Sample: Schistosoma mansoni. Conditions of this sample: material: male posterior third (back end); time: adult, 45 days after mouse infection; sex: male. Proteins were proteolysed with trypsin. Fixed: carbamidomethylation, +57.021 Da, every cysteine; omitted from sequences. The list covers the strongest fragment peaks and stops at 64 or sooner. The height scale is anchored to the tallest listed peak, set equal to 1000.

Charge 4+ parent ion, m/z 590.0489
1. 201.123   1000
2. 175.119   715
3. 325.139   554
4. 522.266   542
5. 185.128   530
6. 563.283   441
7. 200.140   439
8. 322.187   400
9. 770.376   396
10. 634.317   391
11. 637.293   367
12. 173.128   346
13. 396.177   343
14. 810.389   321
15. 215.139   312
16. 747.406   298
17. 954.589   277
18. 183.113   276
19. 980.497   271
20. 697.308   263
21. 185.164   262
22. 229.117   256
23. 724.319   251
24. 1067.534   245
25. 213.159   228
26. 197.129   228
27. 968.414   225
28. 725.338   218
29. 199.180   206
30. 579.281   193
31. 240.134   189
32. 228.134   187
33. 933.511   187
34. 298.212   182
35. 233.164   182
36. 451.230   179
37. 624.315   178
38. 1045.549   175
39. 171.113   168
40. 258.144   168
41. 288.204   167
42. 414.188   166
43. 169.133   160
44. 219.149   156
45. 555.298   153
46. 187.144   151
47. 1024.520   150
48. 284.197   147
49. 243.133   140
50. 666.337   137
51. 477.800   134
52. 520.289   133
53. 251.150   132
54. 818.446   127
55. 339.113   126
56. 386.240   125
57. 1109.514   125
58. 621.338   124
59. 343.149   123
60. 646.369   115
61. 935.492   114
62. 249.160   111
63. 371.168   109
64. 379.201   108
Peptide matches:
  LALVALDSAAHQSLDQSDAEFR, 0.90
Modified residues: none
Calculated mass: 2356.1659 Da
Mass error: +0.3 ppm
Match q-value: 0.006
From protein: T-complex protein 1 subunit beta (G4VQK1)
Protein positions: 87-108
Organism: Schistosoma mansoni
Measured neutral mass: 2356.166 Da
Ion assignments: 175.119 y1, 185.128 b2, 284.197 ALV internal, 298.212 b3, 322.187 y2, 451.230 y3, 522.266 y4, 637.293 y5, 724.319 y6